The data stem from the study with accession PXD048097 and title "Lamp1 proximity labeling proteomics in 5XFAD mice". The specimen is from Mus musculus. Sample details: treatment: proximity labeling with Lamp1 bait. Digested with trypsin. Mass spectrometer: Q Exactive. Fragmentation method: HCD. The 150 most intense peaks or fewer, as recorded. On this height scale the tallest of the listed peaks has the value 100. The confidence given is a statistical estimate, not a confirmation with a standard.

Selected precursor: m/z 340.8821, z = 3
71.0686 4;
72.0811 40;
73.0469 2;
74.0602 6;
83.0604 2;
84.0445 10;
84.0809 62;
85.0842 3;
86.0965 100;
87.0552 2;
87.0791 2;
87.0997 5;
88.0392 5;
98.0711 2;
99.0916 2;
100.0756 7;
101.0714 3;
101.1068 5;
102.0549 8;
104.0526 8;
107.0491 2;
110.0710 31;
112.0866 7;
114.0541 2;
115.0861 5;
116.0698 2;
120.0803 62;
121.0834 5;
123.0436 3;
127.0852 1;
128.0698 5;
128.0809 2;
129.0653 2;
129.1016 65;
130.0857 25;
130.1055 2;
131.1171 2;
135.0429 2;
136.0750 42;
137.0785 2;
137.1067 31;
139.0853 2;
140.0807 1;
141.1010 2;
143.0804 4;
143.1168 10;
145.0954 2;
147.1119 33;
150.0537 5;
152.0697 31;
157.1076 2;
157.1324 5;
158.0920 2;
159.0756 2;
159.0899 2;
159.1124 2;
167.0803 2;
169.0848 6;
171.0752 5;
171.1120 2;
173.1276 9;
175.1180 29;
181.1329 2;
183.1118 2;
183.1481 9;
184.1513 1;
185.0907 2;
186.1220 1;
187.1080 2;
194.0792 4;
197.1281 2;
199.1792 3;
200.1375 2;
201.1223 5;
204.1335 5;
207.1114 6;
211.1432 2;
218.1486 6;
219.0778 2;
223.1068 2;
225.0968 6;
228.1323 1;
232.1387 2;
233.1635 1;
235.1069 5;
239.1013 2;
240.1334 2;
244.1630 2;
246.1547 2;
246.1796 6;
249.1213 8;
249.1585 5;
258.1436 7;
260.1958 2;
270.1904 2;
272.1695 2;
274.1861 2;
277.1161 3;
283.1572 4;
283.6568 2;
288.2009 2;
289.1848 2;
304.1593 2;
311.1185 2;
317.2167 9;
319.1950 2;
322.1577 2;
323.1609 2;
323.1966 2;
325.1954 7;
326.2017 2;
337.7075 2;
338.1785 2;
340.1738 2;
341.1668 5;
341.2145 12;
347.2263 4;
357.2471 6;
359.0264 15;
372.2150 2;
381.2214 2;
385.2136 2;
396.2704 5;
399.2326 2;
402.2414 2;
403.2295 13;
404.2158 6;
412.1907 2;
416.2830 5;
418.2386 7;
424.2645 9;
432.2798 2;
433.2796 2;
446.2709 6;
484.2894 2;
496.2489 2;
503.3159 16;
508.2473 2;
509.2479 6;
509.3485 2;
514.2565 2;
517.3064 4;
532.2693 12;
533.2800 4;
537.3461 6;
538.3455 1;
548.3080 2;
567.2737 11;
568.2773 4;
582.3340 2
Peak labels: [(147.11, "y(1)"), (74.06, "y(1)^2"), (260.20, "y(2)"), (347.23, "y(3)"), (484.29, "y(4)"), (325.20, "b(3)"), (424.26, "b(4)"), (537.35, "b(5)"), (337.71, "b(6)^2"), (381.22, "b(7)^2"), (129.10, "y(1)-H2O"), (130.09, "y(1)-NH3"), (372.22, "b(7)-H2O^2"), (396.27, "a(4)"), (338.18, "int. LHS"), (72.08, "immonium V"), (84.08, "immonium K-NH3"), (86.10, "immonium L/I"), (101.11, "immonium K"), (110.07, "immonium H"), (112.09, "immonium R-NH3"), (85.08, "immonium K-NH3+i"), (87.10, "immonium L/I+i"), (130.11, "y(1)-H2O+i"), (326.20, "b(3)+i"), (538.35, "b(5)+i")]
Match: RPAVLHSLK
P(correct): 99%
Could also be: none in contention
PTMs: none; Monoisotopic mass: 1019.6240 Da; Mass error: +0.5 ppm; Cleavages seen: 6 of 8; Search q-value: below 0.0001; Species: Mus musculus; Precursor neutral mass: 1019.624 Da; Residues the ladder does not order: R1-A3